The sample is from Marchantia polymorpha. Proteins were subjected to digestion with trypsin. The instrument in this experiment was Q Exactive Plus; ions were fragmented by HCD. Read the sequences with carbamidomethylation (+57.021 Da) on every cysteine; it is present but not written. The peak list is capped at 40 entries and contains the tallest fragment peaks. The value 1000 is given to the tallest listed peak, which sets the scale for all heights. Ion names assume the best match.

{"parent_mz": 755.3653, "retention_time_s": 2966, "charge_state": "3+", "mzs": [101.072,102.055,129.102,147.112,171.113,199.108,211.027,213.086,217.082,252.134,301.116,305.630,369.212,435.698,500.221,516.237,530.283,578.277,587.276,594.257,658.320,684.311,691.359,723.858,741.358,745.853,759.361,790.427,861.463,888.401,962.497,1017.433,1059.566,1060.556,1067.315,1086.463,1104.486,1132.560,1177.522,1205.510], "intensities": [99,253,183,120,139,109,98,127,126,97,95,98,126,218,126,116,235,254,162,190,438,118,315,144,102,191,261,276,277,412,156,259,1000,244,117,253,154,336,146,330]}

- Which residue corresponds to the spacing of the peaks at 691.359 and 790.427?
  A gap of 99.068 fits valine (V), residue mass 99.068.

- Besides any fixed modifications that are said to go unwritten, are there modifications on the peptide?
  Nope.

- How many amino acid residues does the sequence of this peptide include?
  Its length is 21 residues.

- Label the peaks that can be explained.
  147.112 y1 +K, 578.277 y5, 691.359 y6 +L, 790.427 y7 +V, 861.463 y8 +A, 962.497 y9 +T, 1059.566 y10 +P, 530.283 y10²⁺, 516.237 b4, 587.276 b5 +A, 658.320 b6 +A, 759.361 b7 +T, 888.401 b8 +E, 1017.433 b9 +E, 1104.486 b10 +S, 1205.510 b11 +T, 129.102 y1-H2O, 741.358 b7-H2O, 435.698 b8-H2O²⁺, 500.221 b9-H2O²⁺, 1086.463 b10-H2O, 594.257 b11-H2O²⁺, 1177.522 a11, 171.113 internal-AV, 199.108 internal-TP, 217.082 internal-ES, 369.212 internal-PTAV, 101.072 imm(Q), 102.055 imm(E)

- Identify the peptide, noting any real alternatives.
  RETEAATEESTPTAVLSTDQK [0.99]

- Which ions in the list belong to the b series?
  b4, b5, b6, b7, b8, b9, b10 and b11.

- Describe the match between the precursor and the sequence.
  The calculated m/z equals 755.3678; accordingly, the error equals -3.3 ppm.

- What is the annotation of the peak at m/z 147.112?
  The peak at m/z 147.112 is y1: the last residue (K), charge 1+.

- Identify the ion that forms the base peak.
  The annotation at m/z 1059.566 is y10, which stands for the last 10 residues (PTAVLSTDQK), charge 1+.